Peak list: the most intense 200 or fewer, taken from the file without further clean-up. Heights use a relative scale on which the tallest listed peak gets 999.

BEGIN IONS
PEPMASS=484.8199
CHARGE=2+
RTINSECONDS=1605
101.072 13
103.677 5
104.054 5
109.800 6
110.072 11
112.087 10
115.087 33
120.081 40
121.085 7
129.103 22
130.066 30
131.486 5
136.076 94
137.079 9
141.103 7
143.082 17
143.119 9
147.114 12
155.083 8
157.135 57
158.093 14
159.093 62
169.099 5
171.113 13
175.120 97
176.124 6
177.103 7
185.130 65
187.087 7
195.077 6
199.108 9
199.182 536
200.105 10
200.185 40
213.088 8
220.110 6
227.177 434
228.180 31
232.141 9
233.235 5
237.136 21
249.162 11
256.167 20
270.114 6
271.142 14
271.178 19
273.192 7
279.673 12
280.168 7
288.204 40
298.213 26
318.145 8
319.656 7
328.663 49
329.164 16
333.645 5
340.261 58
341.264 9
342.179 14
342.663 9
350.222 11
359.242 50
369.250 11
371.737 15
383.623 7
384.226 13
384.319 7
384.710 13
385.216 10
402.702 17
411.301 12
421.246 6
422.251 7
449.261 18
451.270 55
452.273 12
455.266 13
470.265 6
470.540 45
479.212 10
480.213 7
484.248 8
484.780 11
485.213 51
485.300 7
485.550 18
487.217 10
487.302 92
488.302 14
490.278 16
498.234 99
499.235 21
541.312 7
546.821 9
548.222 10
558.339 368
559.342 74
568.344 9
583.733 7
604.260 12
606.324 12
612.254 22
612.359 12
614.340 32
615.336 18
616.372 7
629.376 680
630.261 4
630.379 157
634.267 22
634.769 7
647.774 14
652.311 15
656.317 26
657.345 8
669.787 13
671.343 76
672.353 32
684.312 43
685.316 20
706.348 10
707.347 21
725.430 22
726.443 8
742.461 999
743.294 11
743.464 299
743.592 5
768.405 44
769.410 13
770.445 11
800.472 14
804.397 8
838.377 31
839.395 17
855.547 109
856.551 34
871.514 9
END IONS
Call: LLLAAQAIR (99%)
Modifications: none | Molecular formula: C44H81N13O11 | Calculated mass: 967.6179 Da | Intensity explained: 73% | Precursor neutral mass: 967.625 Da | Order not fixed by the main ion series: none
Annotated peaks:
101.072  Q immonium
112.087  R-NH3 immonium
115.087  internal AA-CO
143.082  internal AA
157.135  internal LA-CO
158.093  y_1-NH3
175.120  y_1
176.124  y_1 isotope
185.130  internal LA
199.182  a_2
200.105  internal AQ
200.185  a_2 isotope
227.177  b_2
228.180  b_2 isotope
256.167  internal LAA
271.142  internal AAQ
271.178  y_2-NH3
279.673  y_5++
288.204  y_2
298.213  internal LLA
340.261  b_3
341.264  b_3 isotope
342.179  internal AAQA
359.242  y_3
369.250  internal LLAA
371.737  y_7++
384.226  internal LAAQ
411.301  b_4
487.302  y_4
488.302  y_4 isotope
541.312  y_5-NH3
558.339  y_5
559.342  y_5 isotope
629.376  y_6
630.379  y_6 isotope
725.430  y_7-NH3
742.461  y_7
743.464  y_7 isotope
855.547  y_8
856.551  y_8 isotope

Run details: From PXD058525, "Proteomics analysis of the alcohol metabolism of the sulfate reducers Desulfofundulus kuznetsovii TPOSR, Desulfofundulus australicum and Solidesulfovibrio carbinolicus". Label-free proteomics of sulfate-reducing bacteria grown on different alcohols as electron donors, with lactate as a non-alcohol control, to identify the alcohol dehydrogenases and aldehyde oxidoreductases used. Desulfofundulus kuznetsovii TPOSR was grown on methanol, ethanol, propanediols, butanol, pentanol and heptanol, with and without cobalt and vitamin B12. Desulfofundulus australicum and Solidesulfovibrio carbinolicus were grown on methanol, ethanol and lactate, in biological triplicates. Sample details: material: cells; genotype: wild type; treatment: electron donor: methanol; dose: 20 mM; medium: sulfate basal medium with cobalt and vitamin B12; time: mid-exponential phase. The protease here was trypsin. Tandem mass spectra were obtained on Orbitrap Exploris 480 by means of HCD fragmentation.